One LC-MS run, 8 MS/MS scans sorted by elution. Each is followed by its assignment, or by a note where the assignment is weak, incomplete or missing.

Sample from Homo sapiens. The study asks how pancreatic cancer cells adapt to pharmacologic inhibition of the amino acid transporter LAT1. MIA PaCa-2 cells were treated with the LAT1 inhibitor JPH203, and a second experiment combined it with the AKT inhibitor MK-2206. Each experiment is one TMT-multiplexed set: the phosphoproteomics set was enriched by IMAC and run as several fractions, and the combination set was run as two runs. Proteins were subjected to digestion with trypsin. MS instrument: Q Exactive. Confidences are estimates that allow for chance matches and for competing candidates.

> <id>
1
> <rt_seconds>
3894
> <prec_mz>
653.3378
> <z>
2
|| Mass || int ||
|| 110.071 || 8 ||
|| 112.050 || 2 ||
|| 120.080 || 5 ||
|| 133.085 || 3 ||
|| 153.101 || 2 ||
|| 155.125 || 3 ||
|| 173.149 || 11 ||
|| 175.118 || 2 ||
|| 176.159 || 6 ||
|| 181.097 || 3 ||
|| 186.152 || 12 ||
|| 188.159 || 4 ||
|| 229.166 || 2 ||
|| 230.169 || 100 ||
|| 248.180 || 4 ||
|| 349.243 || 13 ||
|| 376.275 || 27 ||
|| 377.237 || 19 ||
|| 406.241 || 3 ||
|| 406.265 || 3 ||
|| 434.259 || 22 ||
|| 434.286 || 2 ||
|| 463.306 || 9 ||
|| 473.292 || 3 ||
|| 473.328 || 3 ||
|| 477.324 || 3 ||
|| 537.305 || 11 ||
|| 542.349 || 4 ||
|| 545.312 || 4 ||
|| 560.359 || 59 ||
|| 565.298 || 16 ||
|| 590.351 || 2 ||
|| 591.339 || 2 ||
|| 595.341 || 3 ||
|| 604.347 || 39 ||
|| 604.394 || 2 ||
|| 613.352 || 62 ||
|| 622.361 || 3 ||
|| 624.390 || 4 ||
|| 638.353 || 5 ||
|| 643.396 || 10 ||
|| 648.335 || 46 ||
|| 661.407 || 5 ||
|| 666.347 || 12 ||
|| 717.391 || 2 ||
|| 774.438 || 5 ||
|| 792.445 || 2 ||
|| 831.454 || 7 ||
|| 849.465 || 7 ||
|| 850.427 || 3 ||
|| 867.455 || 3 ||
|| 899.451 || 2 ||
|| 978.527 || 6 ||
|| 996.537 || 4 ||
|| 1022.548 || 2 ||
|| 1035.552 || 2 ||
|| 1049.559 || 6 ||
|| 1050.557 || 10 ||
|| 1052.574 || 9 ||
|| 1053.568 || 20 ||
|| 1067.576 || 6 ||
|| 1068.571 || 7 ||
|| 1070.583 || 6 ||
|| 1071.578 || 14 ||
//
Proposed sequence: [+229.1629]-FGMT[+79.9663]PSK[+229.1629]
Confidence in the match: 0.99
Explained intensity: 58%
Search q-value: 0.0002
Species: Homo sapiens
Peak assignments:
m/z 120.080: imm(F)
m/z 230.169: intact tag
m/z 349.243: a1
m/z 376.275: y1
m/z 377.237: b1
m/z 406.265: a2
m/z 434.259: b2
m/z 463.306: y2
m/z 537.305: a3
m/z 542.349: y3-18
m/z 560.359: y3
m/z 565.298: b3
m/z 604.347: p-98(2+)
m/z 643.396: y4-98
m/z 648.335: b4-98
m/z 774.438: y5-98
m/z 831.454: y6-98

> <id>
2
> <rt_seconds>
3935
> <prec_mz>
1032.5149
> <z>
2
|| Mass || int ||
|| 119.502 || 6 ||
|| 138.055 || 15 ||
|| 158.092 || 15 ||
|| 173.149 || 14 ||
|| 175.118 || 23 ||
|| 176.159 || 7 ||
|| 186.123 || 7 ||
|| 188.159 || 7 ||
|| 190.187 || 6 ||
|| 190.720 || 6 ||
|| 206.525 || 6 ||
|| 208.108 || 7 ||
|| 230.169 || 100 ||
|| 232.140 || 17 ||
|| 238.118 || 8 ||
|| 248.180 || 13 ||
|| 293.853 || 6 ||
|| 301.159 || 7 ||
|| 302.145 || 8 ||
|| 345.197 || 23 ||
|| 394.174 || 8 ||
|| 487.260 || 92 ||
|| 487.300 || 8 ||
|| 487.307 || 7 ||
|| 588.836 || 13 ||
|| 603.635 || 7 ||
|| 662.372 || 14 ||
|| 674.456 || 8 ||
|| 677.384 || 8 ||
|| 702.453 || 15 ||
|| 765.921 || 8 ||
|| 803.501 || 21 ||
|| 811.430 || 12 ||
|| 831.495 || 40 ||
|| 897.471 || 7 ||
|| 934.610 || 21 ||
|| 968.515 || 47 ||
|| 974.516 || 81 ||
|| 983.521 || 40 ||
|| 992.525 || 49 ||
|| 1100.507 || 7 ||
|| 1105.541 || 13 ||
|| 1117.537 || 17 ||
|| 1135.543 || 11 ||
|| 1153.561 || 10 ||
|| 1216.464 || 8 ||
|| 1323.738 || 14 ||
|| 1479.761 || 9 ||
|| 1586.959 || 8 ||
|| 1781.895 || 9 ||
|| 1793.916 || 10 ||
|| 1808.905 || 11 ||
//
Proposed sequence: [+229.1629]-DK[+229.1629]EPFTFSS[+79.9663]PASGR
Confidence in the match: 0.95
Explained intensity: 49%
Species: Homo sapiens
Peak assignments:
m/z 158.092: y1-17
m/z 175.118: y1
m/z 230.169: intact tag
m/z 232.140: y2
m/z 301.159: y3-18
m/z 302.145: y3-17
m/z 345.197: b1
m/z 487.260: y5
m/z 662.372: b7(2+)
m/z 674.456: a2
m/z 702.453: b2
m/z 803.501: a3
m/z 811.430: y13-98(2+)
m/z 831.495: b3
m/z 983.521: p-98(2+)
m/z 1135.543: y11-98
m/z 1323.738: b7

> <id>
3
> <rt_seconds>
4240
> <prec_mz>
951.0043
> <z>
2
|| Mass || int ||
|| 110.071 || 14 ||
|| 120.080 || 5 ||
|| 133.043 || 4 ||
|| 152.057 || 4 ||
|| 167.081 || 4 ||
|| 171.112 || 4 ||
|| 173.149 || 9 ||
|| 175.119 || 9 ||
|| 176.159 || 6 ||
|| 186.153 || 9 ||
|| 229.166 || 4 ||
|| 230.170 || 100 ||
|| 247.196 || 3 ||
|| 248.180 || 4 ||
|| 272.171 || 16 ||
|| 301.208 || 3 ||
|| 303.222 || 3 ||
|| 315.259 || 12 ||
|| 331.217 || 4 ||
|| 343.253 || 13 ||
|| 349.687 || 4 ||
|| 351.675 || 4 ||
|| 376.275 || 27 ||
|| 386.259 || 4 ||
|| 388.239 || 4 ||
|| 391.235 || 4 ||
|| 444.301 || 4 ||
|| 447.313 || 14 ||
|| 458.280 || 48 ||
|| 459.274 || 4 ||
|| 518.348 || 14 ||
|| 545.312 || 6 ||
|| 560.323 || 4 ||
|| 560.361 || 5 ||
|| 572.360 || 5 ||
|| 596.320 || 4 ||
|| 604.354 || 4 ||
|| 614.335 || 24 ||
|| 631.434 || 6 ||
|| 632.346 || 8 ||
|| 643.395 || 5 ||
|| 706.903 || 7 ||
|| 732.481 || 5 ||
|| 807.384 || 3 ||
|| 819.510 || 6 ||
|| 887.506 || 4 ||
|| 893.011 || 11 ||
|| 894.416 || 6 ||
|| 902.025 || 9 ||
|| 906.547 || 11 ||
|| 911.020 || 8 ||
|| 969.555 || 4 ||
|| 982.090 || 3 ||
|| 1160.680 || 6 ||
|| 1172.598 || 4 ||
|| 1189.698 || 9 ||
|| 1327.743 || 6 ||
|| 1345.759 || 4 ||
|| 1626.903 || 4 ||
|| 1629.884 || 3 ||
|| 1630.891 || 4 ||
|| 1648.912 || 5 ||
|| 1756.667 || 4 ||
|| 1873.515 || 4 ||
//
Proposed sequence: [+229.1629]-LDSS[+79.9663]PSVSSTLAAK[+229.1629]
Confidence in the match: 0.98
Explained intensity: 54%
Species: Homo sapiens
Peak assignments:
m/z 230.170: intact tag
m/z 315.259: a1
m/z 343.253: b1
m/z 376.275: y1
m/z 447.313: y2
m/z 458.280: b2
m/z 518.348: y3
m/z 545.312: b3
m/z 614.335: b4-98
m/z 631.434: y4
m/z 732.481: y5
m/z 819.510: y6
m/z 906.547: y7
m/z 1172.598: b10-98
m/z 1189.698: y10
m/z 1345.759: y12-98

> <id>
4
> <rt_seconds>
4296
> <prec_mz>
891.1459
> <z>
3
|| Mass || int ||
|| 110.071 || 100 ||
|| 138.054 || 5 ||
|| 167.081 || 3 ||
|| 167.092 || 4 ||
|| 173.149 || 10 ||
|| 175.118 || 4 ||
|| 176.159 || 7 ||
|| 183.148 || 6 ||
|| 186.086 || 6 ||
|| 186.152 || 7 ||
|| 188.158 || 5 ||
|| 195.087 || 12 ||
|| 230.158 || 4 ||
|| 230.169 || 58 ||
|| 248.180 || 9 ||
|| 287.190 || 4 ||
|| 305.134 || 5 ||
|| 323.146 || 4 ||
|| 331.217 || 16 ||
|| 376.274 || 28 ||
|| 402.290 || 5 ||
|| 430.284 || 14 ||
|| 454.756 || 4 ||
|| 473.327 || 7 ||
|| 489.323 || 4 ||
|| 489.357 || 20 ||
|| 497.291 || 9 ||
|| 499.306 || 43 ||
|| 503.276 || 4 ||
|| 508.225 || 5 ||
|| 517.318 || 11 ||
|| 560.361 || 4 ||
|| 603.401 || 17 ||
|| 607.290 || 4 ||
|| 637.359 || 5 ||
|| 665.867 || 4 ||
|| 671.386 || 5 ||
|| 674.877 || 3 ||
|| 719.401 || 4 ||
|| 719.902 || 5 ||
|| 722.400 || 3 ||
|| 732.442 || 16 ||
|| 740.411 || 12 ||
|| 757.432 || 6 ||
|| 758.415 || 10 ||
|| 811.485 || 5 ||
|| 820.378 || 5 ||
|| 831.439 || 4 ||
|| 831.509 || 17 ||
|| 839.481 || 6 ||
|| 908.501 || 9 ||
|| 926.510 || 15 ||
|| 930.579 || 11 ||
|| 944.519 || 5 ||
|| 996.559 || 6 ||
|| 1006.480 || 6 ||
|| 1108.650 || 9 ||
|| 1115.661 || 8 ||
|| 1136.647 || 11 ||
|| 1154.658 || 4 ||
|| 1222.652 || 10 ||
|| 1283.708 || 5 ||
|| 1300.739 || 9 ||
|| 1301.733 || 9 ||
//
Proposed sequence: [+229.1629]-TVSPGSVS[+79.9663]PIHGQGQVVENLK[+229.1629]
Confidence in the match: 0.45
Runners-up: [+229.1629]-TVSPGS[+79.9663]VSPIHGQGQVVENLK[+229.1629] 0.45; [+229.1629]-TVS[+79.9663]PGSVSPIHGQGQVVENLK[+229.1629] 0.10
Species: Homo sapiens
Peak assignments for the leading candidate:
m/z 110.071: imm(H)
m/z 167.092: int HG-28
m/z 186.086: int GQ
m/z 195.087: int HG
m/z 230.169: intact tag
m/z 323.146: int HGQ
m/z 331.217: b1
m/z 376.274: y1
m/z 402.290: a2
m/z 430.284: b2
m/z 489.323: a3
m/z 489.357: y2
m/z 499.306: b3-18
m/z 517.318: b3
m/z 603.401: y3
m/z 637.359: b11-98(2+)
m/z 665.867: b12-98(2+)
m/z 671.386: b5
m/z 719.401: y11(2+)
m/z 719.902: y11(2+) M+1
m/z 732.442: y4
m/z 740.411: b6-18
m/z 758.415: b6
m/z 831.509: y5
m/z 839.481: b7-18
m/z 926.510: b8-98
m/z 930.579: y6
m/z 1006.480: b8-18
m/z 1115.661: y8
m/z 1136.647: b10-98
m/z 1283.708: y10-17
m/z 1300.739: y10
m/z 1301.733: y10 M+1

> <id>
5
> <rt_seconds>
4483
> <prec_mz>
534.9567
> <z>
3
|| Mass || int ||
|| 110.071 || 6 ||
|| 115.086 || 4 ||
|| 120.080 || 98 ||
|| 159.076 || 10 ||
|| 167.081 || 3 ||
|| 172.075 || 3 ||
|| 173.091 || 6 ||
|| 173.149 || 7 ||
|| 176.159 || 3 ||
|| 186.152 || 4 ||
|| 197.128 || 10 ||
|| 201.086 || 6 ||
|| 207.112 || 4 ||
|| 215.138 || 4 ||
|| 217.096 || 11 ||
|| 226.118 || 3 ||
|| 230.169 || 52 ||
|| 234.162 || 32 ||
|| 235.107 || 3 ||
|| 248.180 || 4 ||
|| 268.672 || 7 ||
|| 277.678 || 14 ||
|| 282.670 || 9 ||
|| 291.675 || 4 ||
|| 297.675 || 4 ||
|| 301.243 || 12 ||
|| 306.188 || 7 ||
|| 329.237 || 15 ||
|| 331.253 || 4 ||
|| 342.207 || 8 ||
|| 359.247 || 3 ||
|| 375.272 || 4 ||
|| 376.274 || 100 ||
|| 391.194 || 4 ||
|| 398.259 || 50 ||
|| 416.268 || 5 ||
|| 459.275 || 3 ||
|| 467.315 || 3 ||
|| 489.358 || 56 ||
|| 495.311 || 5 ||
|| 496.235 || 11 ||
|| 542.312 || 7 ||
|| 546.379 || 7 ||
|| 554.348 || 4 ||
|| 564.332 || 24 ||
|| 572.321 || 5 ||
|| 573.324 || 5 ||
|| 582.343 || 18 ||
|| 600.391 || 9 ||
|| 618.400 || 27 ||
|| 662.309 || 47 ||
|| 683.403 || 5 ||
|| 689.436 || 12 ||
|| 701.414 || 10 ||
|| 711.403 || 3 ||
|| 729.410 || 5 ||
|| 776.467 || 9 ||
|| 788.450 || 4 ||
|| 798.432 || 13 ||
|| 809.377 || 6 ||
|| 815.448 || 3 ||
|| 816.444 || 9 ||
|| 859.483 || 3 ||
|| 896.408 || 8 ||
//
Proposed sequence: [+229.1629]-VS[+79.9663]PSFSAELK[+229.1629]
Confidence in the match: 0.99
Explained intensity: 70%
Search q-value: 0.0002
Species: Homo sapiens
Peak assignments:
m/z 120.080: imm(F)
m/z 159.076: int SA
m/z 173.091: int AE-28
m/z 201.086: int AE
m/z 207.112: int SF-28
m/z 217.096: int SF-18
m/z 230.169: intact tag
m/z 235.107: int SF
m/z 301.243: a1
m/z 329.237: b1
m/z 359.247: y1-17
m/z 376.274: y1
m/z 398.259: b2-98
m/z 489.358: y2
m/z 495.311: b3-98
m/z 496.235: b2
m/z 582.343: b4-98
m/z 600.391: y3-18
m/z 618.400: y3
m/z 662.309: b4-18
m/z 689.436: y4
m/z 729.410: b5-98
m/z 776.467: y5
m/z 809.377: b5-18
m/z 816.444: b6-98
m/z 896.408: b6-18

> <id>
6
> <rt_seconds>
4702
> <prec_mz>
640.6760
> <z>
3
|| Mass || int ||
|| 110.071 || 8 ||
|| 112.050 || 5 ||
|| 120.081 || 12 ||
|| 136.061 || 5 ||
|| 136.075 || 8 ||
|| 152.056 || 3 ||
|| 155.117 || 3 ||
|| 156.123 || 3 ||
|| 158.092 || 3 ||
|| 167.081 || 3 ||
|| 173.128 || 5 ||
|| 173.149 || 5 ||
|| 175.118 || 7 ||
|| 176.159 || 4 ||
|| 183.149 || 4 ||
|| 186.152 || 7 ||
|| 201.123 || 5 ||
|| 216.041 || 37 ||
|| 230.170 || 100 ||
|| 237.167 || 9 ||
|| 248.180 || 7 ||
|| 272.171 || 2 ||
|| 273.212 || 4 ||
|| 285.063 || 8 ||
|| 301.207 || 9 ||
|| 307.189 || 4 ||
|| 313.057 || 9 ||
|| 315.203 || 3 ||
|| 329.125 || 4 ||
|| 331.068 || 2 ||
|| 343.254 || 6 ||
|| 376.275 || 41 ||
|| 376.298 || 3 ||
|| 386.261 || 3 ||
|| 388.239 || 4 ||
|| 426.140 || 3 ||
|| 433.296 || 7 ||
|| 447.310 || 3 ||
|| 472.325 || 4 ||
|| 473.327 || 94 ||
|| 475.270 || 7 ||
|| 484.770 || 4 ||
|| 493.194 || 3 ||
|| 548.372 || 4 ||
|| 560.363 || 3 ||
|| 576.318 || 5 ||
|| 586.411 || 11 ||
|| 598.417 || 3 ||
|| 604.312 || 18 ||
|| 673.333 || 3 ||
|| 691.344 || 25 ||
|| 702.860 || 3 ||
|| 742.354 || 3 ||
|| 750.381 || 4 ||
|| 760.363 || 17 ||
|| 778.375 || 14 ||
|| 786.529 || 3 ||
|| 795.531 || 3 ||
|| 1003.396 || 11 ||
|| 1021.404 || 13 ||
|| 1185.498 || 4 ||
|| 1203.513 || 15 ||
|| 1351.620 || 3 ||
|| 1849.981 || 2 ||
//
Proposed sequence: [+229.1629]-ASSESSY[+79.9663]LSILPK[+229.1629]
Confidence in the match: 0.99
Explained intensity: 75%
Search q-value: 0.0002
Species: Homo sapiens
Peak assignments:
m/z 136.075: imm(Y)
m/z 173.128: int LS-28
m/z 201.123: int LS
m/z 216.041: imm(Y(ph))
m/z 230.170: intact tag
m/z 237.167: y2(2+)
m/z 273.212: a1
m/z 301.207: b1
m/z 313.057: int SY[+79.9663]-18
m/z 331.068: int SY[+79.9663]
m/z 376.275: y1
m/z 388.239: b2
m/z 473.327: y2
m/z 475.270: b3
m/z 576.318: a4
m/z 586.411: y3
m/z 604.312: b4
m/z 673.333: b5-18
m/z 691.344: b5
m/z 750.381: a6
m/z 760.363: b6-18
m/z 778.375: b6
m/z 786.529: y5
m/z 1003.396: b7-18
m/z 1021.404: b7
m/z 1203.513: b9-18

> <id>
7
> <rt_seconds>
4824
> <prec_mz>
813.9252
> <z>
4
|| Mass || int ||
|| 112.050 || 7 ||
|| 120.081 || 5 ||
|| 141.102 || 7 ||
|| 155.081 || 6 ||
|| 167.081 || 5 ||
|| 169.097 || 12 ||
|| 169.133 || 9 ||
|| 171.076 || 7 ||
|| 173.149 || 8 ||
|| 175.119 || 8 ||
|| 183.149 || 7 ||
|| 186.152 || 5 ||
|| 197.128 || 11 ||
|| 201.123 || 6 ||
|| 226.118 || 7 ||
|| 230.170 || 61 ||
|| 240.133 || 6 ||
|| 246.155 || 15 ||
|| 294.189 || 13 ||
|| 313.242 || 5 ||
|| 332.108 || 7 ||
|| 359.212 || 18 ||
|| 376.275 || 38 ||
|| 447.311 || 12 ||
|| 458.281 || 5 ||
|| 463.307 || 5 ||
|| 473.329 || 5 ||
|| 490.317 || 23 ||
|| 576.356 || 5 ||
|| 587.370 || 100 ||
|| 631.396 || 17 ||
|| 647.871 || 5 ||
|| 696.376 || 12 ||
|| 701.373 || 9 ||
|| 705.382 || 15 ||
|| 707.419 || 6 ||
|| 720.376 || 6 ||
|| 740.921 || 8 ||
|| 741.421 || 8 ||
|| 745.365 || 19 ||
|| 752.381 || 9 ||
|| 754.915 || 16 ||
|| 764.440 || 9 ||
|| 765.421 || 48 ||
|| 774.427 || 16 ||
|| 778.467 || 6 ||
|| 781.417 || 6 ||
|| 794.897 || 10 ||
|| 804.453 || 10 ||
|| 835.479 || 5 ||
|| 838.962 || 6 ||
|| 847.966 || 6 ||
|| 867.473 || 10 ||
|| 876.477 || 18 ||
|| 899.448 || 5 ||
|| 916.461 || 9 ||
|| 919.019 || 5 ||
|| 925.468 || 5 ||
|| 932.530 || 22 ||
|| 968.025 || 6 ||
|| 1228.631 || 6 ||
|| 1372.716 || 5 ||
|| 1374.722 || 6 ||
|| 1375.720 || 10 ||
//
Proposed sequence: [+229.1629]-EVSSRPST[+79.9663]PGLSVVSGISATSEDIPNK[+229.1629]
Confidence in the match: 0.40
Runners-up: [+229.1629]-EVS[+79.9663]SRPSTPGLSVVSGISATSEDIPNK[+229.1629] 0.15; [+229.1629]-EVSS[+79.9663]RPSTPGLSVVSGISATSEDIPNK[+229.1629] 0.10; [+229.1629]-EVSSRPSTPGLS[+79.9663]VVSGISATSEDIPNK[+229.1629] 0.10
Peak assignments for the leading candidate:
m/z 155.081: int PG
m/z 201.123: int LS
m/z 230.170: intact tag
m/z 294.189: y3(2+)
m/z 332.108: int SED
m/z 359.212: b1
m/z 376.275: y1
m/z 458.281: b2
m/z 490.317: y2
m/z 587.370: y3
m/z 705.382: b12-98(2+)
m/z 745.365: b12-18(2+)
m/z 754.915: b13-98(2+)
m/z 794.897: b13-18(2+)
m/z 804.453: b14-98(2+)
m/z 847.966: b15-98(2+)
m/z 876.477: b16-98(2+)
m/z 916.461: b16-18(2+)
m/z 925.468: b16(2+)

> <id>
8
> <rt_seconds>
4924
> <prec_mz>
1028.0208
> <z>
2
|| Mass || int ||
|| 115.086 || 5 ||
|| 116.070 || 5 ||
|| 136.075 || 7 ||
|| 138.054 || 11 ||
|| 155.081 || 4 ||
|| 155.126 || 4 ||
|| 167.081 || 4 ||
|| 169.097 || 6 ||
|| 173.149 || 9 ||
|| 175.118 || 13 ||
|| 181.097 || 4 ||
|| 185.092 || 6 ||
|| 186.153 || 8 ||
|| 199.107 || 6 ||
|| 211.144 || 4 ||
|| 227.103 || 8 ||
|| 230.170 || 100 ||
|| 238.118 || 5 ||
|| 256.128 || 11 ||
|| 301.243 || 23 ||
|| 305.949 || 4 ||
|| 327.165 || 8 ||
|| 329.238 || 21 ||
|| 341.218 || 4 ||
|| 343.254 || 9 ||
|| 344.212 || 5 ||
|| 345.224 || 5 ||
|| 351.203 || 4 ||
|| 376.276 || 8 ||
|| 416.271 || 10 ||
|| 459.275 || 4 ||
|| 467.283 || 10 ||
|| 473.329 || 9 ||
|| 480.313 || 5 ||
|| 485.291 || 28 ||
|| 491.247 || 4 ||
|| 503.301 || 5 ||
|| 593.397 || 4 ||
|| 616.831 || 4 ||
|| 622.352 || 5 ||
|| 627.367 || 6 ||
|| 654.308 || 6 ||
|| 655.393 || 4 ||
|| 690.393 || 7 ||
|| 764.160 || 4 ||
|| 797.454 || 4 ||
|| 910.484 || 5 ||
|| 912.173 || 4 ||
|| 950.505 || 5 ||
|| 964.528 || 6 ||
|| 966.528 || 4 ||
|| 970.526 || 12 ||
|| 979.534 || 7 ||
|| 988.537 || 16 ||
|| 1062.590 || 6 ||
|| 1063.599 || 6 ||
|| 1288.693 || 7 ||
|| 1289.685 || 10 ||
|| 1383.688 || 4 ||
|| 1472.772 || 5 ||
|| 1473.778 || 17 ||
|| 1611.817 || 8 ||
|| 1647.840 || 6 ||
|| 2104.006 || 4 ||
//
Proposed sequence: [+229.1629]-VSS[+79.9663]PSPELGTTPASIFR
Confidence in the match: 0.60
Runners-up: [+229.1629]-VSSPS[+79.9663]PELGTTPASIFR 0.25
Species: Homo sapiens
Peak assignments for the leading candidate:
m/z 175.118: y1
m/z 230.170: intact tag
m/z 238.118: int PAS-18
m/z 256.128: int PAS
m/z 301.243: a1
m/z 329.238: b1
m/z 416.271: b2
m/z 485.291: b3-98
m/z 690.393: y6
m/z 1062.590: y10
m/z 1063.599: y10 M+1
m/z 1288.693: y12
m/z 1289.685: y12 M+1
m/z 1472.772: y14